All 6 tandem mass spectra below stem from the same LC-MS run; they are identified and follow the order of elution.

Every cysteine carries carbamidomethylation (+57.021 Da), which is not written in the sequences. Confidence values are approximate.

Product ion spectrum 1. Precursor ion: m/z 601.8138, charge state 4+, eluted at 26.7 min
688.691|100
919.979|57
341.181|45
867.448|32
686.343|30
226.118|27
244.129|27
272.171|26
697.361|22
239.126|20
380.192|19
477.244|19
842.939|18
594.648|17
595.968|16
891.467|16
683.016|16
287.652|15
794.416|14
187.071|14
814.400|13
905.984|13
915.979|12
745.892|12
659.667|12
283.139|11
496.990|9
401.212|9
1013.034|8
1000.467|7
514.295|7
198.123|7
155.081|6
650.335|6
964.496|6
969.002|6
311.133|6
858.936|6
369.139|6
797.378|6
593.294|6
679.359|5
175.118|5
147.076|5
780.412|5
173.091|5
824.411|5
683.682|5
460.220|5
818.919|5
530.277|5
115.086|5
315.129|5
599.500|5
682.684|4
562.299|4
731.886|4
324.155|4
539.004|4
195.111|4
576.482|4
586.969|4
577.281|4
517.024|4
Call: PQGPPPPPQGGRPHRPPQGQPPQ (90%)
Mods: none
Mass error: -2.0 ppm
Observed mass: 2403.226 Da
Residues whose order the peaks leave open: P1-Q2, Q9-Q20
Interpreted peaks: 147.076 y1, 244.129 y2, 341.181 y3, 818.919 y15^2, 867.448 y16^2, 915.979 y17^2, 964.496 y18^2, 1013.034 y19^2, 226.118 b2, 283.139 b3, 380.192 b4, 477.244 b5, 688.691 b20^3, 324.155 y3-17, 858.936 y16-17^2, 460.220 b5-17, 198.123 a2, 155.081 int(GP), 195.111 int(PP)

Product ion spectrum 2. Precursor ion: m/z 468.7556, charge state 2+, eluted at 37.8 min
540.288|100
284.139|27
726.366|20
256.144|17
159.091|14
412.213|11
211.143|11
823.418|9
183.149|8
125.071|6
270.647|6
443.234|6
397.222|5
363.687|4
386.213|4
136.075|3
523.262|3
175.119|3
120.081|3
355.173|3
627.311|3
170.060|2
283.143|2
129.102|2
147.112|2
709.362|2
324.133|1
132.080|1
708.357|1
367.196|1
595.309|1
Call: IPWPGPNR (99%)
Mods: none
Mass error: -1.2 ppm
Observed mass: 935.497 Da
Residues whose order the peaks leave open: P6-N7
Interpreted peaks: 175.119 y1, 386.213 y3, 443.234 y4, 540.288 y5, 270.647 y5^2, 726.366 y6, 363.687 y6^2, 823.418 y7, 412.213 y7^2, 211.143 b2, 397.222 b3, 523.262 y5-17, 355.173 y6-17^2, 183.149 a2, 256.144 int(PW-28), 284.139 int(PW), 159.091 imm. W

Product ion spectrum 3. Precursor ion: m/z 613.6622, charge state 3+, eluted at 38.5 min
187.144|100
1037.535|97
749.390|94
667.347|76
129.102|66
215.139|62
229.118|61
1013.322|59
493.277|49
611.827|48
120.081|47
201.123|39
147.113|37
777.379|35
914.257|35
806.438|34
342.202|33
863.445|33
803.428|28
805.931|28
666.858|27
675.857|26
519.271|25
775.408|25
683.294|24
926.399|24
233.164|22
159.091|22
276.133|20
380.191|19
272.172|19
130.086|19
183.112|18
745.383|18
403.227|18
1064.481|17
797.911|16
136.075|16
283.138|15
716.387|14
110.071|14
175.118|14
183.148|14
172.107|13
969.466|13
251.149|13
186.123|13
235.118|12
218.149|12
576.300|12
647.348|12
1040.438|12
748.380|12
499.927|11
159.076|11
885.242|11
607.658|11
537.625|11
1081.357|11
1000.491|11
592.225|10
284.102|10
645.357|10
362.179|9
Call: LDLFQGKPHSALENAAK (99%)
Mods: none
Mass error: -2.1 ppm
Observed mass: 1837.965 Da
Residues whose order the peaks leave open: G6-K7, P8-H9, L12-E13, N14-A15
Interpreted peaks: 147.113 y1, 218.149 y2, 403.227 y4, 645.357 y6, 716.387 y7, 803.428 y8, 1037.535 y10, 519.271 y10^2, 611.827 y12^2, 675.857 y13^2, 749.390 y14^2, 499.927 y14^3, 805.931 y15^2, 537.625 y15^3, 863.445 y16^2, 229.118 b2, 342.202 b3, 129.102 y1-18, 130.086 y1-17, 666.858 y13-18^2, 667.347 y13-17^2, 201.123 a2, 607.658 p-18^3, 159.076 int(SA), 186.123 int(GK), 235.118 int(PH), 276.133 int(FQ), 110.071 imm. H, 120.081 imm. F, 806.438 y15^2 13C

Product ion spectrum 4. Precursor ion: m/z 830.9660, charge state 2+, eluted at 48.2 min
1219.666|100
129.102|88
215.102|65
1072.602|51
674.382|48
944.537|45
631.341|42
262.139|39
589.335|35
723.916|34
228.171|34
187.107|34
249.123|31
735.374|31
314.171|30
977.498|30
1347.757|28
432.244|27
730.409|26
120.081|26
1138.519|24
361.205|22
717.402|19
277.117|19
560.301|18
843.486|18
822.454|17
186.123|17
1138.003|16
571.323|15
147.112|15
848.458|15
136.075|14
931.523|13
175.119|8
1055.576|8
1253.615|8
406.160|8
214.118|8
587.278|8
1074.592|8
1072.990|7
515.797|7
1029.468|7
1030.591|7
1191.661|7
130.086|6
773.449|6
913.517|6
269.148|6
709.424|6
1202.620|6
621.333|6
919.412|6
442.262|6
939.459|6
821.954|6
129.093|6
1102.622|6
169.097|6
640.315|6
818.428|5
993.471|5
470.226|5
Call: [Acetyl]-RSRFQTLVAQAVDK (90%)
Mods: acetylation on the N-terminus
Mass error: +7.1 ppm
Observed mass: 1659.917 Da
Residues whose order the peaks leave open: R1-R3
Interpreted peaks: 147.112 y1, 262.139 y2, 361.205 y3, 432.244 y4, 560.301 y5, 631.341 y6, 730.409 y7, 843.486 y8, 944.537 y9, 1072.602 y10, 1219.666 y11, 818.428 b6, 931.523 b7, 1030.591 b8, 515.797 b8^2, 129.102 y1-18, 130.086 y1-17, 1055.576 y10-17, 1202.620 y11-17, 821.954 p-18^2, 822.454 p-17^2, 442.262 int(QTLV), 120.081 imm. F

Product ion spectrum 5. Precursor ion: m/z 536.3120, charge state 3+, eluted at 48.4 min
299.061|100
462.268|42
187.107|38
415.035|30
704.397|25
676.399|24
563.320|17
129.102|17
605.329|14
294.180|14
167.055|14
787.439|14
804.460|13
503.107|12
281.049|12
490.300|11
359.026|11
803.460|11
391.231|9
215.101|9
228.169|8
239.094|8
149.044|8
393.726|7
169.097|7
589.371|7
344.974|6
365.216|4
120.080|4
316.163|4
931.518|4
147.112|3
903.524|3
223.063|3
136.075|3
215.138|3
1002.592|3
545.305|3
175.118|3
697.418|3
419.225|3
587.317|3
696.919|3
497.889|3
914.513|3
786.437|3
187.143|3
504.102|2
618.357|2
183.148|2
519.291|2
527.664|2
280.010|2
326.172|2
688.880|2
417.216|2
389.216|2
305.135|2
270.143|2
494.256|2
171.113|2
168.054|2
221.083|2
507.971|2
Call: RERYVVQITPAFK (90%)
Mods: none
Mass error: +9.4 ppm
Observed mass: 1605.914 Da
Residues whose order the peaks leave open: R1-Y4
Interpreted peaks: 147.112 y1, 294.180 y2, 365.216 y3, 462.268 y4, 563.320 y5, 676.399 y6, 804.460 y7, 903.524 y8, 1002.592 y9, 803.460 b6, 931.518 b7, 129.102 y1-18, 545.305 y5-18, 787.439 y7-17, 393.726 y7-18^2, 270.143 int(TPA), 316.163 int(PAF), 120.080 imm. F, 136.075 imm. Y

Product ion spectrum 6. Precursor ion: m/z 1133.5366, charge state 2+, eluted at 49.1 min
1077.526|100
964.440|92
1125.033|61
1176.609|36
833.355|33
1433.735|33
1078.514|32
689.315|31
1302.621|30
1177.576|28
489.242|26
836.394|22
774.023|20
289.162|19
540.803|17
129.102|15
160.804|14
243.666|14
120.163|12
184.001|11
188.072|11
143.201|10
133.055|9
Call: KQSSAESDAWVLQFAEAENR (90%)
Mods: none
Mass error: -3.3 ppm
Observed mass: 2265.059 Da
Residues whose order the peaks leave open: K1-D8, A9-W10, A15-E16, A17-E18, N19-R20
Interpreted peaks: 289.162 y2, 489.242 y4, 689.315 y6, 836.394 y7, 964.440 y8, 1077.526 y9, 1176.609 y10, 1433.735 y12, 833.355 b8, 1302.621 b12, 1125.033 p-17^2

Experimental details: Organism: Homo sapiens. Tandem mass spectra were obtained by HCD.